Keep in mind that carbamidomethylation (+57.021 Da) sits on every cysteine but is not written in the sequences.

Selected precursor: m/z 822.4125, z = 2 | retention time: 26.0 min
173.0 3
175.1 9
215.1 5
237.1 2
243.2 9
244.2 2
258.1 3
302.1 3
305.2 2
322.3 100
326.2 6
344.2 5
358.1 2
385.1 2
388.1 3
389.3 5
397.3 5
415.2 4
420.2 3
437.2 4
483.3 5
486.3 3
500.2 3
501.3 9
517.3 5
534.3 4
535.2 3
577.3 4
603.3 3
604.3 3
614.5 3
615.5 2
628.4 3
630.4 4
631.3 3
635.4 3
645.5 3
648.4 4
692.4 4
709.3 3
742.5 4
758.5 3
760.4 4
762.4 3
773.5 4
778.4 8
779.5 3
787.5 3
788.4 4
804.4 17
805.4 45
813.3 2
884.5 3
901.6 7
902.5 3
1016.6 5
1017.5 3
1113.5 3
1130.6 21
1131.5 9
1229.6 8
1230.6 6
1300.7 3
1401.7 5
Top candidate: LETAVNDQQQQLEK
Confidence: 99%
Not ruled out: nothing close
Modified residues: none | Formula: C68H114N20O27 | Calculated mass: 1642.8162 Da | Precursor error: -3.5 ppm | Bond coverage: 10 of 13 | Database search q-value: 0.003
Peak assignments:
m/z 1130.6: y9
m/z 243.2: b2
m/z 1131.5: y9 iso1
m/z 1229.6: y10
m/z 901.6: y7
m/z 1230.6: y10 iso1
m/z 326.2: b3-H2O
m/z 344.2: b3
m/z 517.3: y4
m/z 1016.6: y8
m/z 215.1: a2
m/z 1401.7: y12
m/z 397.3: b4-H2O
m/z 389.3: y3
m/z 773.5: y6
m/z 415.2: b4
m/z 884.5: y7-NH3
m/z 1300.7: y11
m/z 645.5: y5
m/z 1113.5: y9-NH3
m/z 258.1: y2-H2O
m/z 1017.5: y8 iso1
m/z 486.3: a5
m/z 902.5: y7 iso1

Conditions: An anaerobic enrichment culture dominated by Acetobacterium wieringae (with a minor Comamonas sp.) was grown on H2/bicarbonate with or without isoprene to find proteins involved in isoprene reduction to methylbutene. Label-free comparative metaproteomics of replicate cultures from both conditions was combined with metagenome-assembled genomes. Conditions of this sample: organism: enrichment culture (Acetobacterium wieringae and Comamonas sp.); material: cells; medium: H2/bicarbonate minimal medium; treatment: isoprene; time: 10 days. Digestion enzyme: trypsin. The measurements used Orbitrap Fusion Lumos as the mass spectrometer and HCD for fragmentation. Fragment m/z values are accurate only to about 0.5.